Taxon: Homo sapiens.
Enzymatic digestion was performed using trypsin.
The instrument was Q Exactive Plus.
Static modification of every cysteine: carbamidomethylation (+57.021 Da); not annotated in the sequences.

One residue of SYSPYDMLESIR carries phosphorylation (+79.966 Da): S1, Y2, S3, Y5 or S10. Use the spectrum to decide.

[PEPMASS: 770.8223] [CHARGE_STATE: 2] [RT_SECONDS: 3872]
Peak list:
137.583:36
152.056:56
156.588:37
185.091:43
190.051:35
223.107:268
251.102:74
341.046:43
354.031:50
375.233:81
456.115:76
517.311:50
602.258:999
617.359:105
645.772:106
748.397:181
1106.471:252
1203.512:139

Y5, not S3, is consistent with y9 2+ at 602.258 and y9 at 1203.512. Compatible with y9 2+ at 602.258, y10 2+ at 645.772 and y9 at 1203.512: Y5. Not compatible: Y2. It is Y5, and not S1, that fits y9 2+ at 602.258, y10 2+ at 645.772 and y9 at 1203.512. The modification is on Y5: SYSPY(ph)DMLESIR.

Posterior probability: 0.99
Labelled peaks: 375.233 = y3, 617.359 = y5, 748.397 = y6, 1203.512 = y9, 602.258 = y9 2+, 645.772 = y10 2+, 251.102 = b2, 223.107 = a2, 185.091 = internal SP, 456.115 = internal PY(ph)D